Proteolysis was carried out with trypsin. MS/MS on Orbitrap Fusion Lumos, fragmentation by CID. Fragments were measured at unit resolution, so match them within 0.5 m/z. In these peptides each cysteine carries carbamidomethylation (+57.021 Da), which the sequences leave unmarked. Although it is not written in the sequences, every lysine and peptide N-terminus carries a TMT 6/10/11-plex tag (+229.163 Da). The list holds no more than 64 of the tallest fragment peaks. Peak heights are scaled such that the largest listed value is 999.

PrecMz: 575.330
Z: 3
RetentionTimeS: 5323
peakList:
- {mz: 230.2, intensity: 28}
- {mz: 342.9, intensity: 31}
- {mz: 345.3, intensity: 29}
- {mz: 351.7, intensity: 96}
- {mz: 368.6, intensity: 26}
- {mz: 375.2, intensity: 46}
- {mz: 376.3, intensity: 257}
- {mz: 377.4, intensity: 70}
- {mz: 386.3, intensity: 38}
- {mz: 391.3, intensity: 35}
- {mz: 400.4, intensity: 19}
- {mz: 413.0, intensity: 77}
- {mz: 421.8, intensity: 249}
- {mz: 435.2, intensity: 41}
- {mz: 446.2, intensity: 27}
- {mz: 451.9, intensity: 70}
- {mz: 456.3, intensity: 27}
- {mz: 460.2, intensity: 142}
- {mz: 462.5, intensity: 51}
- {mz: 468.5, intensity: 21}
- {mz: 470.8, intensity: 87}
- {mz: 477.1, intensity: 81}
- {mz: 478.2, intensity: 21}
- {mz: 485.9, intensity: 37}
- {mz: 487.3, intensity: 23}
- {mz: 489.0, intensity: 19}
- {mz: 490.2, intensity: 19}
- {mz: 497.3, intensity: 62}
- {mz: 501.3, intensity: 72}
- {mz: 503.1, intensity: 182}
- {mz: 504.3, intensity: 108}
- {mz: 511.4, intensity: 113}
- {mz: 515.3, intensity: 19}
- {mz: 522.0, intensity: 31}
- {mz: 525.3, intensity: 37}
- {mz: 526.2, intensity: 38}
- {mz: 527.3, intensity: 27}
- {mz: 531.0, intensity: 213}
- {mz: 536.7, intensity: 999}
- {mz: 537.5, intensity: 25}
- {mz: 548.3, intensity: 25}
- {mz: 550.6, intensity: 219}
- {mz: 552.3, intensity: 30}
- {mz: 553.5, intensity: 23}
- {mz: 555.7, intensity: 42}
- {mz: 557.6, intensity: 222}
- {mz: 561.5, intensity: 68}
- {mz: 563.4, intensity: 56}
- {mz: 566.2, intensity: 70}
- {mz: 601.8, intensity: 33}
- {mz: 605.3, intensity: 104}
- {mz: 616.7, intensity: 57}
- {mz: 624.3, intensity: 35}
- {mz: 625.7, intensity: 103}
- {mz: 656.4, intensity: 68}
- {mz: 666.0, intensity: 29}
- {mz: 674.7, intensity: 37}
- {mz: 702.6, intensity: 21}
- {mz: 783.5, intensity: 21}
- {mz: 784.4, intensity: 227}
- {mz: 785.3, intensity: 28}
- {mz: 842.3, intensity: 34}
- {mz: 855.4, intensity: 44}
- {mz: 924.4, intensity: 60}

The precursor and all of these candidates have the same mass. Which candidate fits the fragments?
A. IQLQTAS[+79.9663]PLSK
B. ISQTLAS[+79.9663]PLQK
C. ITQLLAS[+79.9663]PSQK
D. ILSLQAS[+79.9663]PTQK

ILSLQAS[+79.9663]PTQK, candidate D.

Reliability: almost certain
Ions assigned:
m/z 351.7: y4^2+
m/z 376.3: y1
m/z 377.4: y1 M+1
m/z 386.3: y5-H3PO4^2+
m/z 421.8: y6-H3PO4^2+
m/z 435.2: y5^2+
m/z 456.3: b2
m/z 470.8: y6^2+
m/z 485.9: y7-H3PO4^2+
m/z 511.4: b8-H3PO4^2+
m/z 515.3: a3
m/z 525.3: b3-H2O
m/z 605.3: y3
m/z 625.7: b10-H3PO4^2+ or y9-H2O^2+
m/z 656.4: b4
m/z 784.4: b5
m/z 785.3: b5 M+1
m/z 855.4: b6